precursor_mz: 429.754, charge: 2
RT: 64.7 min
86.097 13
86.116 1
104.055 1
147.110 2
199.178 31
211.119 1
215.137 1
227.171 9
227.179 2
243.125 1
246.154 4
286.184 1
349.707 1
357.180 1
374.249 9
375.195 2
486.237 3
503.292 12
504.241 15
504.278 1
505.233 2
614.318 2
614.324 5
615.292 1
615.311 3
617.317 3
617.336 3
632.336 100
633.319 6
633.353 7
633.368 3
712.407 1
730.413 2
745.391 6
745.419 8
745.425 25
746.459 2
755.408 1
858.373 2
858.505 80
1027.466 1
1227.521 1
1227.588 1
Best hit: IIEEARK
Probability: 0.99
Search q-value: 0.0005
Residues whose order the peaks leave open: A5-R6
Marked peaks:
- 86.097: L/I immonium
- 147.110: y1
- 199.178: a2
- 227.179: b2
- 286.184: y2-NH3
- 374.249: y3
- 503.292: y4
- 614.324: y5-H2O
- 615.311: y5-NH3
- 632.336: y5
- 712.407: b6
- 745.419: y6
- 858.505: precursor

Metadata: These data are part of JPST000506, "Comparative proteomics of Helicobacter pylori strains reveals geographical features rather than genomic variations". Recorded for this sample: organism: Helicobacter pylori. The peptides result from digestion with trypsin.